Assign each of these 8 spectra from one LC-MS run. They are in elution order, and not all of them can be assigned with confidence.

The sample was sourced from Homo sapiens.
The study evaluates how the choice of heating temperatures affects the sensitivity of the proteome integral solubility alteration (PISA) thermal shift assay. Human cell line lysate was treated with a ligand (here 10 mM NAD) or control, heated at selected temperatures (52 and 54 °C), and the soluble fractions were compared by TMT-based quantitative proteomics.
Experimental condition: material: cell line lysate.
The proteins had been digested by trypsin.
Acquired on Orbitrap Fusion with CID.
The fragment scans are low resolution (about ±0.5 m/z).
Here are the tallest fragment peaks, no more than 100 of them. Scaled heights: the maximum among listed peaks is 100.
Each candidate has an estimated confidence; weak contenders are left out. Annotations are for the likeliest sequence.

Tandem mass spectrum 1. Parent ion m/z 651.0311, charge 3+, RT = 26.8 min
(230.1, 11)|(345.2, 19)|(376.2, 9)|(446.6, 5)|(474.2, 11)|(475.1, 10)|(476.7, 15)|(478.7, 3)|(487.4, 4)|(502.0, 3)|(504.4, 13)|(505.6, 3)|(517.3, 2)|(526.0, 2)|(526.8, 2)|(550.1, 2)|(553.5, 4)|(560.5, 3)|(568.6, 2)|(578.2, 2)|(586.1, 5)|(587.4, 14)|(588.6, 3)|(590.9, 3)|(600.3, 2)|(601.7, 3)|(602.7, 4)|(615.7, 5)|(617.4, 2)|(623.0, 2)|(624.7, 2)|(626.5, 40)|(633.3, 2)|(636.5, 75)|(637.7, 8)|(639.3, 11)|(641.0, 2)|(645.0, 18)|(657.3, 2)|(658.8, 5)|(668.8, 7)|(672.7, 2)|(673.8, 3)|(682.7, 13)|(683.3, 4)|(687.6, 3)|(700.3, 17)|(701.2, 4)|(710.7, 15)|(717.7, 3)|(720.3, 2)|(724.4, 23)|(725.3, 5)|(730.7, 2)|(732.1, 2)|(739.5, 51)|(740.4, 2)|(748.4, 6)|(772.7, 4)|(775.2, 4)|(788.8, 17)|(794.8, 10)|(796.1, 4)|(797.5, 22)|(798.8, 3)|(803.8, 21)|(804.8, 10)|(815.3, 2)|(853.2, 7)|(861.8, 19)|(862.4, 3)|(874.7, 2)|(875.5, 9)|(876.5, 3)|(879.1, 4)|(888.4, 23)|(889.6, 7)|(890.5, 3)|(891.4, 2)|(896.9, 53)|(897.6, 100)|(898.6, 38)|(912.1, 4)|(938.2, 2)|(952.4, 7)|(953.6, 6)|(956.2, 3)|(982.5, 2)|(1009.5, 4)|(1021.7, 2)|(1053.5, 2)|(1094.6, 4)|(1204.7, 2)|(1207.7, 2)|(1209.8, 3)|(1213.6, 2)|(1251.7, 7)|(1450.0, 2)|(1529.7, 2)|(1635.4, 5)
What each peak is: y1+ +K(tmt) = 376.2, y2+ +Q = 504.4, y6++ = 476.7, y7+ +T = 1053.5, y9+ +PT = 1251.7, y9++ = 626.5, y11++ +IL = 739.5, y12++ +E = 803.8, b1+ +(tmt)-D = 345.2, b2+ +E = 474.2, b3+ +I = 587.4, b4+ +L = 700.3, b5+ +P = 797.5, b9+ = 1209.8, b12++ +SE(na)Q = 788.8, y2-NH3+ = 487.4, b11++ or y4-H2O+ = 724.4, p-H2O+++ = 645.0, y2+ M+1 = 505.6, b4+ M+1 = 701.2
Peptide call: (tmt)-DEILPTTPISEQK(tmt) with a sodium ion in place of a proton (+21.982 Da); the site is not settled
Match confidence: 90%

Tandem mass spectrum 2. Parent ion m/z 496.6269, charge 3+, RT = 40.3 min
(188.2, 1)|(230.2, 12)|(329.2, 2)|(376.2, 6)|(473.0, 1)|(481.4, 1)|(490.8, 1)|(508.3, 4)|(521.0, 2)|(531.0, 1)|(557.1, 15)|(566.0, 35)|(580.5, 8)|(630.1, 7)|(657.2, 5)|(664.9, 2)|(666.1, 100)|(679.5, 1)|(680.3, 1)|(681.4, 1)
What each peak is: -
Peptide call: no confident match

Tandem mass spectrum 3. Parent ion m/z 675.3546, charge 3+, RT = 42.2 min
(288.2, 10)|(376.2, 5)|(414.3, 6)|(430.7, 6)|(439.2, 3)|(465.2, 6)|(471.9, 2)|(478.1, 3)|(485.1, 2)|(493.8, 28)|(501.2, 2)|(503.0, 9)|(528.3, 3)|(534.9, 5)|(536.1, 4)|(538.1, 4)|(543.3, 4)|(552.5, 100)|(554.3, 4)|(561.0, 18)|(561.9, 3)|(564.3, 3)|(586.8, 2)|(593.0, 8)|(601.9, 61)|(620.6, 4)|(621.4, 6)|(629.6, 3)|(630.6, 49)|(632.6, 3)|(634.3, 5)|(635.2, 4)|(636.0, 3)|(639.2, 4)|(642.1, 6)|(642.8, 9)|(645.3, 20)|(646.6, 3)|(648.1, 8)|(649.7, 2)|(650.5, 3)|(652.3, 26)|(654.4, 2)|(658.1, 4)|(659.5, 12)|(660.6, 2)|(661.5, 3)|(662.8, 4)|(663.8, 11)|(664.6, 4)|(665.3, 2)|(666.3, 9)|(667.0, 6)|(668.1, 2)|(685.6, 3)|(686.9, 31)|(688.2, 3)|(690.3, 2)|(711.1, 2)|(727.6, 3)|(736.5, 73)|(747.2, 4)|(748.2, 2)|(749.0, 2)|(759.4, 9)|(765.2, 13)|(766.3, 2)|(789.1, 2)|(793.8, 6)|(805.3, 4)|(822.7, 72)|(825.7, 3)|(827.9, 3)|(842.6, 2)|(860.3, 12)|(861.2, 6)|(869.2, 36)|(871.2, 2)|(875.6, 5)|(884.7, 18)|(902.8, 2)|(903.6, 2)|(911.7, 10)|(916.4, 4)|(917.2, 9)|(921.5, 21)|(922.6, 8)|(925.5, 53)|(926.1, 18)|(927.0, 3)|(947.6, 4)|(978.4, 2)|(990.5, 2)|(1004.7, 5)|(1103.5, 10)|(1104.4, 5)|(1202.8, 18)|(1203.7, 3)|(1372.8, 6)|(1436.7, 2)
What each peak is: y2+ +LR = 288.2, y3+ +C(triox) = 439.2, y5+ +VN = 652.3, y6+ +L = 765.2, y7+ +G = 822.7, y8+ +V = 921.5, b2+ +(tmt)-AI = 414.3, b3+ +N = 528.3, b5+ +C(cam)A = 759.4, b7+ +TS = 947.6, b8++ +G = 503.0, b9+ +V = 1103.5, b9++ = 552.5, b10+ +V = 1202.8, b10++ = 601.9, b11++ +G = 630.6, b12+ +L = 1372.8, b12++ = 686.9, b13++ +V = 736.5, b15++ +NC(triox) = 869.2, b16++ +L = 925.5, y5-H2O+ = 634.3, b8-H2O++ = 493.8, b10-H2O++ = 593.0, b6+ or b15-H2O++ = 860.3, y6+ M+1 = 766.3, y8+ M+1 = 922.6, b9+ M+1 = 1104.4, b10+ M+1 = 1203.7
Peptide call: (tmt)-AINC(cam)ATSGVVGLVNC(triox)LR
Match confidence: 90%

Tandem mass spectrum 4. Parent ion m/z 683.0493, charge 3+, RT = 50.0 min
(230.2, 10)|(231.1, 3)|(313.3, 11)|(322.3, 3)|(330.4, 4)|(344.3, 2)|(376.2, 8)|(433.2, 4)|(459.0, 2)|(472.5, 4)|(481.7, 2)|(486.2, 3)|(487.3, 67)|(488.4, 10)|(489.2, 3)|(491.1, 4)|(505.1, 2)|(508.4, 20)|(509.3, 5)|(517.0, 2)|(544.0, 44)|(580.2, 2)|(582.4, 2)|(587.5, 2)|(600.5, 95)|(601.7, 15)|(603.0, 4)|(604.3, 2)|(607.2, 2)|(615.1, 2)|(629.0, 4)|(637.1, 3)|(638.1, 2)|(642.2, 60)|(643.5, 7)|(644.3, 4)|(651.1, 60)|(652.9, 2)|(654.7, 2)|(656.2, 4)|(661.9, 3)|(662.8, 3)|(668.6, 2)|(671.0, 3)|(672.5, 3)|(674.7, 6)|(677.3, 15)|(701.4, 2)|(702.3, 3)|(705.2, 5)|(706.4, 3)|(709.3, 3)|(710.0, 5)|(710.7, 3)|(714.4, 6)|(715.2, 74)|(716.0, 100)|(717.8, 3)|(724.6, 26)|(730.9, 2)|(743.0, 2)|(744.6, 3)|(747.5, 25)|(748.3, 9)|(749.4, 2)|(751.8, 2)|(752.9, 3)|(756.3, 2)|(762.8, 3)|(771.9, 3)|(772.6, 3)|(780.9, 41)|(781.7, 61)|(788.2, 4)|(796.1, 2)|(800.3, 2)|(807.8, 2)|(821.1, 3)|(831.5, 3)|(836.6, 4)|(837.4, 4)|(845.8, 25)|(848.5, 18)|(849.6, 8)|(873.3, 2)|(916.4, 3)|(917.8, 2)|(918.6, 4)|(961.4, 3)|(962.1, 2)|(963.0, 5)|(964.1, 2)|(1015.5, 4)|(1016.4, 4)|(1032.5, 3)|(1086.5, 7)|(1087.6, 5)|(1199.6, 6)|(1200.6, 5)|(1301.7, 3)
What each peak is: y1+ +K(tmt) = 376.2, y2+ +E(-h2o) = 487.3, y4+ +FL = 747.5, y5+ +T = 848.5, y13++ = 845.8, b6+ = 916.4, b7+ +V = 1015.5, b7++ = 508.4, b8+ +A = 1086.5, b8++ = 544.0, b9+ +L = 1199.6, b10++ +T = 651.1, b11++ +F = 724.6, b12++ +L = 780.9, y5-NH3+ = 831.5, b11-H2O++ = 715.2, y3+ or b9++ = 600.5, y2+ M+1 = 488.4, y4+ M+1 = 748.3, y5+ M+1 = 849.6, b8+ M+1 = 1087.6, b9+ M+1 = 1200.6
Peptide call: (tmt)-QMTDPNVALTFLE(-h2o)K(tmt)
Match confidence: 90%

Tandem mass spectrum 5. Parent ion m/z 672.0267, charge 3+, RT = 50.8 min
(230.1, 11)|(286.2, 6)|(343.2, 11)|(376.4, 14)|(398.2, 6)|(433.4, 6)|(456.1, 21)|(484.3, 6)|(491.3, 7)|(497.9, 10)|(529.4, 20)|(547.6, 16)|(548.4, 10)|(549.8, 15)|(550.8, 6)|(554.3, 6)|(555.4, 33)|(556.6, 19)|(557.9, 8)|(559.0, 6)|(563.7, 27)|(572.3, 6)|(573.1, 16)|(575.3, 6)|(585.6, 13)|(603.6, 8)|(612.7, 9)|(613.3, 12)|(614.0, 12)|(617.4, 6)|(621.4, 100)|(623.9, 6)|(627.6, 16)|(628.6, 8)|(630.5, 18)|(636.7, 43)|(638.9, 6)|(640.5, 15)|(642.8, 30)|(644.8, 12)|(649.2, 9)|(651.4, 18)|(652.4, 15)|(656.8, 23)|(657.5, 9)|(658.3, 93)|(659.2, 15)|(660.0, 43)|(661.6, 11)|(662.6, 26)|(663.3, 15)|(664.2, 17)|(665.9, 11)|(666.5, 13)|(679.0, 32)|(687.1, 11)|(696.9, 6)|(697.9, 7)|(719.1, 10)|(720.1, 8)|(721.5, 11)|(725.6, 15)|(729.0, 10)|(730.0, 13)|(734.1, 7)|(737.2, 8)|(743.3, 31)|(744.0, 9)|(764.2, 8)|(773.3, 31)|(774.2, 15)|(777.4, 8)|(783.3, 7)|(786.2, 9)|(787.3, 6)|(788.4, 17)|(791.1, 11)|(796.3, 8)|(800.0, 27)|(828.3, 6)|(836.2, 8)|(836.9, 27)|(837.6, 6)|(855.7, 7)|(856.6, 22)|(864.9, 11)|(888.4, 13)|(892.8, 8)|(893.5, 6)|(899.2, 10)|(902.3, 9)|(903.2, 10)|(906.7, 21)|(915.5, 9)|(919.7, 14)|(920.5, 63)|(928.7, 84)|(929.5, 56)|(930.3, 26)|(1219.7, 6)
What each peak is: y4+ = 529.4, y5+ +E = 658.3, y6+ +D = 773.3, y7+ +D = 888.4, y14++ = 836.2, b1+ +(tmt)-L = 343.2, b2+ +L = 456.1, b3+ +V = 555.4, b8++ = 563.7, b9++ +D = 621.4, b10++ +D = 679.0, b11++ +E = 743.3, b12++ +L = 800.0, b13++ +L = 856.6, b14++ +Q = 920.5, y3-H2O+ = 398.2, b12-H2O++ = 791.1, y5+ M+1 = 659.2, y6+ M+1 = 774.2
Peptide call: (tmt)-LLVLYSGEDDELLQR and a sodium ion in place of a proton (+21.982 Da), position not fixed by the fragments
Match confidence: 40%

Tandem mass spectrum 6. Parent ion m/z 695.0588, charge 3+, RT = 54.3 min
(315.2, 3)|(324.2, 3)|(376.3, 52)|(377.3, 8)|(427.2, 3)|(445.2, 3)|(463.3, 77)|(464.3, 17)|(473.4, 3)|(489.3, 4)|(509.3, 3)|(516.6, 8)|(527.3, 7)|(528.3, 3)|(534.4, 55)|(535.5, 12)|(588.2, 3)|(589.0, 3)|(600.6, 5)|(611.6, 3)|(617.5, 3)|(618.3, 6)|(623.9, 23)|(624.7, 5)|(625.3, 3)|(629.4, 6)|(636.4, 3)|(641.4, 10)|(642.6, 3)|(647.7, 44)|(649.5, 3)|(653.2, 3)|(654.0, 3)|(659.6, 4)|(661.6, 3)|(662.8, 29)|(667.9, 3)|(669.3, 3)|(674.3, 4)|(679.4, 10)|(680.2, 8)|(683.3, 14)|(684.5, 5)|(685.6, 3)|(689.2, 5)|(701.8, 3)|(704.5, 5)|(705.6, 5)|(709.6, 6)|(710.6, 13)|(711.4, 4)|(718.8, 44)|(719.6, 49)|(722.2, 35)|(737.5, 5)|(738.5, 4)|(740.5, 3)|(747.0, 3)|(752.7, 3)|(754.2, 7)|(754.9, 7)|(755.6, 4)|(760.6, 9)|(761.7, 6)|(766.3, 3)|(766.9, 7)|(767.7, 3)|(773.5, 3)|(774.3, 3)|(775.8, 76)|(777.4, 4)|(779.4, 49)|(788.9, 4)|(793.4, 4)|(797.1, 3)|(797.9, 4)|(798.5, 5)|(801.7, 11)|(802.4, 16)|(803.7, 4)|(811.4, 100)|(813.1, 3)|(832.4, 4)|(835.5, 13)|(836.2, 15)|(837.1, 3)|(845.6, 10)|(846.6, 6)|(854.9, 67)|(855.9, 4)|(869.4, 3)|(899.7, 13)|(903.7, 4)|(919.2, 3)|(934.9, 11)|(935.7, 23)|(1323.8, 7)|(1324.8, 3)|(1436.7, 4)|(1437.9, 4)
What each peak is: -
Peptide call: unidentified

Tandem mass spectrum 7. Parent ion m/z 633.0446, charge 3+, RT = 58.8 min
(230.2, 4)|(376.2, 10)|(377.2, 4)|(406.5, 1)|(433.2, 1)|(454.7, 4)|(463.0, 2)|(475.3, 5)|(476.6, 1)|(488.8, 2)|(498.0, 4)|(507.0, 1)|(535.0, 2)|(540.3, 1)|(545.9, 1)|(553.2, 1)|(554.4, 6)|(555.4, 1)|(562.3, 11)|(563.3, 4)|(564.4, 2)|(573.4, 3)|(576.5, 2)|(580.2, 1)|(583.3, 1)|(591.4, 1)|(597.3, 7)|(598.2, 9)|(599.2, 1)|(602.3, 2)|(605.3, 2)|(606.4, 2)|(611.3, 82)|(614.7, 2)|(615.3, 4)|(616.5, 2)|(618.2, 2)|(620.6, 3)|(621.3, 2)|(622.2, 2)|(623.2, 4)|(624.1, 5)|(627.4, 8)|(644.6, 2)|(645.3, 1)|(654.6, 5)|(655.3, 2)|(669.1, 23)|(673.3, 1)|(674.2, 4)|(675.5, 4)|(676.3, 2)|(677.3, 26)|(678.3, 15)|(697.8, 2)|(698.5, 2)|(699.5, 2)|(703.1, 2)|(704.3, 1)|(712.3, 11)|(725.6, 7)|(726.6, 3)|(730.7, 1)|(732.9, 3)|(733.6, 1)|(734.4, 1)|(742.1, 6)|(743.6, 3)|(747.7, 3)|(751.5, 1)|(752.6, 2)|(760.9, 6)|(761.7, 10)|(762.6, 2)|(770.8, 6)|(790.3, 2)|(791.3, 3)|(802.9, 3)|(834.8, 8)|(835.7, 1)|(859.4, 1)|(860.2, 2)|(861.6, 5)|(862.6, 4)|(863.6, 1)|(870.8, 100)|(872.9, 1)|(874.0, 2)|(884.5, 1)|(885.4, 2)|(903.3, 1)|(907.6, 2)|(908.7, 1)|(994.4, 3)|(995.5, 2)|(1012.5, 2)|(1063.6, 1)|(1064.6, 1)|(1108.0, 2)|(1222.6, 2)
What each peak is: -
Peptide call: no reliable match

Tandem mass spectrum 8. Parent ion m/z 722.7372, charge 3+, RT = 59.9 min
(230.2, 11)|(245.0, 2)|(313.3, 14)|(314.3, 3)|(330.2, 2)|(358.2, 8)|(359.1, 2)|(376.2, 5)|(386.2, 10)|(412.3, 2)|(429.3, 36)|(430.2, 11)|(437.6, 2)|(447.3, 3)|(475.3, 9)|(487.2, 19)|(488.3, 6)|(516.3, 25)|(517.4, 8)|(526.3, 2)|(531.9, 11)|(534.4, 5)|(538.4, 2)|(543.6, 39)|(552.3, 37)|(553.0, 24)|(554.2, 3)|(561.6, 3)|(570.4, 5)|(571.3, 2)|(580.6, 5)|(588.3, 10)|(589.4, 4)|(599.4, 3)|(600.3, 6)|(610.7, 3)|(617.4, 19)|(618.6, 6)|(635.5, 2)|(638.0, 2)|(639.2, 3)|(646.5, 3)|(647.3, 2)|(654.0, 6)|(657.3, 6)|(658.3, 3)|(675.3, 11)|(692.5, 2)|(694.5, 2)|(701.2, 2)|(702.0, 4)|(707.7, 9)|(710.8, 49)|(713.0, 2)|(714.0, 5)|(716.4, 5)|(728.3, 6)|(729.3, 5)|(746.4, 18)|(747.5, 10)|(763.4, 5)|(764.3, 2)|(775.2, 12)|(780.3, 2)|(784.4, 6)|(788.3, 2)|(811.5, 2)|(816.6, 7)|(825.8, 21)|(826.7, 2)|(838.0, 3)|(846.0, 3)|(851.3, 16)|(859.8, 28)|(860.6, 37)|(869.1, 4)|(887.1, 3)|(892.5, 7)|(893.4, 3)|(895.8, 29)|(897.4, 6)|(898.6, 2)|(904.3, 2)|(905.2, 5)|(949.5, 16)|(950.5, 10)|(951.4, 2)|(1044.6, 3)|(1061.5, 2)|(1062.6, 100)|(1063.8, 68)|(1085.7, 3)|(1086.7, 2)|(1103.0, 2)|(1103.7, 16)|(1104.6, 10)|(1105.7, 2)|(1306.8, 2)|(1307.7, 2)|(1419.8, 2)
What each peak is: y1+ +K(tmt) = 376.2, y5++ = 553.0, y7+ +AM = 1306.8, y7++ = 654.0, y11++ = 905.2, b1+ +(tmt)-Q = 358.2, b5+ = 860.6, b7+ +AM = 1062.6, b7++ = 531.9, b7-H2O+ = 1044.6, a1+ = 330.2, y2+ or b2+ = 487.2, y8++ or b8++ = 710.8, y9++ or b9-H2O++ = 775.2, b11++ or y11-H2O++ = 895.8, b1+ M+1 = 359.1, b7+ M+1 = 1063.8
Peptide call: (tmt)-QEMELAMK(tmt)M(ox)LE(-h2o)K(tmt)
Match confidence: 80%